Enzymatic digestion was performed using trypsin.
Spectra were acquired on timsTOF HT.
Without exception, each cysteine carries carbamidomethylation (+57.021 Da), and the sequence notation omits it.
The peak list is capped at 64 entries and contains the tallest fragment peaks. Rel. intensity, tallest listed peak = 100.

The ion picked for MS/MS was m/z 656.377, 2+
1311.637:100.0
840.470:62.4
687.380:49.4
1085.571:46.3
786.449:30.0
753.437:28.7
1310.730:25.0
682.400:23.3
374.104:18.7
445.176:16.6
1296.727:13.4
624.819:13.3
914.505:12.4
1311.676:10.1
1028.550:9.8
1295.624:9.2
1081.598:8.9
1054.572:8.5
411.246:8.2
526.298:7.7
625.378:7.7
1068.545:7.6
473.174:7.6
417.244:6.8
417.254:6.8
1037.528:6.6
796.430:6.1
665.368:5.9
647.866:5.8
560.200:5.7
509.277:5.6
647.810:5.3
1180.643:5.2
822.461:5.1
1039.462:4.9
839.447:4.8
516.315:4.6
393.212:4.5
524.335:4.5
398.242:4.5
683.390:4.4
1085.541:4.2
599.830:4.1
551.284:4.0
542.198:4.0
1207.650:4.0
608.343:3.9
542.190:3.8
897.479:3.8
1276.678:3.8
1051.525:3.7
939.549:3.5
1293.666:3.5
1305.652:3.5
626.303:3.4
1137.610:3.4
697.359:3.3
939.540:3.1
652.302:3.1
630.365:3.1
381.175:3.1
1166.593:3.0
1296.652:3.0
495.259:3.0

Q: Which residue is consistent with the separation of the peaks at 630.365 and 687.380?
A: The observed gap, 57.015, agrees with the residue mass of glycine (G), 57.021.

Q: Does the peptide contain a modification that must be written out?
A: Nope.

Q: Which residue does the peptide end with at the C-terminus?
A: K, lysine.

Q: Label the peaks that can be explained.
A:
b4	398.242
y4	417.244
b5-NH3	509.277
y5	516.315
b5	526.298
y12++	599.830
b6-NH3	608.343
b6	625.378
y6	630.365
prec-NH3++	647.866
b7-NH3	665.368
b7	682.400
y7	687.380
y8	786.449
b8	796.430
y9-NH3	897.479
y9	914.505
y10	1028.550
y11-NH3	1068.545
y11	1085.571

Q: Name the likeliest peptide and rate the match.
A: LIGNQVGNVGVNK (99%)
Probably co-isolated: QMDVSAGTIHVR [z=2] - y3 411.246, y4 524.335, y7 753.437, y8 840.470, y9 939.540, y10 1054.572